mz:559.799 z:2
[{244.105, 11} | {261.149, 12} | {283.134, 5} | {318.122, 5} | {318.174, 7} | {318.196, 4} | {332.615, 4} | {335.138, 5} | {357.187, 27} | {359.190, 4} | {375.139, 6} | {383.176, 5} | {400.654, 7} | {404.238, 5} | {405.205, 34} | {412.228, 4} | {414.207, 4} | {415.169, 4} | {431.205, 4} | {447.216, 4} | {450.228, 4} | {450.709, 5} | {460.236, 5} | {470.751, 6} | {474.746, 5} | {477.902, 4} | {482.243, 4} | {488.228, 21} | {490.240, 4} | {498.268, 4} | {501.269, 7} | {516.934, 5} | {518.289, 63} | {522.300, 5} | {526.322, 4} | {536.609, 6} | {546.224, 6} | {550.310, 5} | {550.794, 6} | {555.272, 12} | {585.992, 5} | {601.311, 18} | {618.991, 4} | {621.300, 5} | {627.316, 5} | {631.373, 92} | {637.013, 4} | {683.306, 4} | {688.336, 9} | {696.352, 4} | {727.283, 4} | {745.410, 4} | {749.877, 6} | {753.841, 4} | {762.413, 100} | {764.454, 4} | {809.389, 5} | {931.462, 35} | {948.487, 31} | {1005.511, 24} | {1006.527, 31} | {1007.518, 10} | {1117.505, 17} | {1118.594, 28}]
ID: IGWMILSGNK, 0.99
Chemical formula: C51H83N13O13S
Monoisotopic mass: 1117.5954 Da
Bonds covered: 7 of 9
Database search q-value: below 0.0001
Precursor neutral mass: 1117.583 Da
Matched peaks:
244.105 int. GW
318.122 int. WM
318.174 y(3)
357.187 b(3)
405.205 y(4)
431.205 int. WMI
460.236 a(4)
474.746 y(8)(2+)
488.228 b(4)
518.289 y(5)
550.794 parent-H2O(2+)
601.311 b(5)
631.373 y(6)
762.413 y(7)
931.462 y(8)-NH3
948.487 y(8)
1005.511 y(9)
1118.594 parent

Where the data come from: Enzyme used for proteolysis: trypsin.